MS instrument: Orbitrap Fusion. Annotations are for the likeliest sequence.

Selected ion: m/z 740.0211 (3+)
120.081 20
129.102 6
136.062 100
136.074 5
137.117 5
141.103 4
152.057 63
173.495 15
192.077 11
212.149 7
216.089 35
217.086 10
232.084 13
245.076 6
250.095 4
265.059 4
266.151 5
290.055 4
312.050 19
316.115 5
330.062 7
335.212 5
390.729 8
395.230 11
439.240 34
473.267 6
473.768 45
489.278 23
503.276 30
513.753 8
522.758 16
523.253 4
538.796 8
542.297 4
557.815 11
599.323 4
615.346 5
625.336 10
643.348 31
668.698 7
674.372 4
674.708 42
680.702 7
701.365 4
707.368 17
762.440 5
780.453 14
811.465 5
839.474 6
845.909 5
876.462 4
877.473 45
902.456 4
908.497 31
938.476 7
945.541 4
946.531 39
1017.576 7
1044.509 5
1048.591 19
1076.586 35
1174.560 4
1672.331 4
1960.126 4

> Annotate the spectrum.
120.081 (immonium F), 137.117 (y(1)-H2O), 212.149 (y(2)), 266.151 (internal PAP), 390.729 (y(7)²⁺), 395.230 (b(3)), 473.768 (y(9)-H3PO4²⁺), 503.276 (b(9)-H3PO4²⁺), 513.753 (y(9)-H2O²⁺), 522.758 (y(9)²⁺), 523.253 (y(9)²⁺+i), 538.796 (b(10)-H3PO4²⁺), 542.297 (b(4)), 557.815 (y(11)-H3PO4²⁺), 615.346 (a(5)), 625.336 (b(5)-H2O), 643.348 (b(5)), 707.368 (p-H3PO4³⁺), 762.440 (y(7)-H2O), 780.453 (y(7)), 811.465 (a(7)), 839.474 (b(7)), 908.497 (b(8)-H3PO4), 946.531 (y(9)-H3PO4), 1017.576 (y(10)-H3PO4), 1044.509 (y(9)), 1076.586 (b(10)-H3PO4), 1174.560 (b(10))

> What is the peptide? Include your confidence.
R[+10.0083]IDFTPVS[+79.9663]PAPS[+79.9663]PTR[+10.0083]GFGK[+8.0142], secure, 99%